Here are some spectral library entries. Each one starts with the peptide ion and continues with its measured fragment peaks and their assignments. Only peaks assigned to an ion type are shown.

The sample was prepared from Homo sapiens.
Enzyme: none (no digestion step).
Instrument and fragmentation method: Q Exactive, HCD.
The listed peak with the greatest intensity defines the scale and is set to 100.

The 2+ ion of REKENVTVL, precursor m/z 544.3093
84.045:6 E-18 immonium;
84.081:7 K-17 immonium;
86.097:25 L/I immonium;
87.056:3 N immonium;
132.102:18 y1;
173.129:38 int VT-28;
183.113:9 int VT-18;
186.124:4 int NV-28;
201.123:47 int VT;
214.119:9 int NV;
231.170:49 y2;
286.152:7 b2;
329.171:7 b5^2+;
332.217:3 y3;
370.190:14 b6-17^2+;
378.704:25 b6^2+;
393.217:4 y7-17^2+;
414.242:25 b3;
420.222:100 b7-18^2+;
420.718:47 b7-17^2+;
429.228:67 b7^2+;
469.757:76 b8-18^2+;
478.763:75 b8^2+;
535.307:18 p-18^2+;
535.799:11 p-17^2+;
657.334:23 b5;
674.361:9 y6;
728.406:26 a6;
756.397:52 b6;
839.439:42 b7-18;
857.447:45 b7;
956.512:9 b8
Assignment confidence: 0.99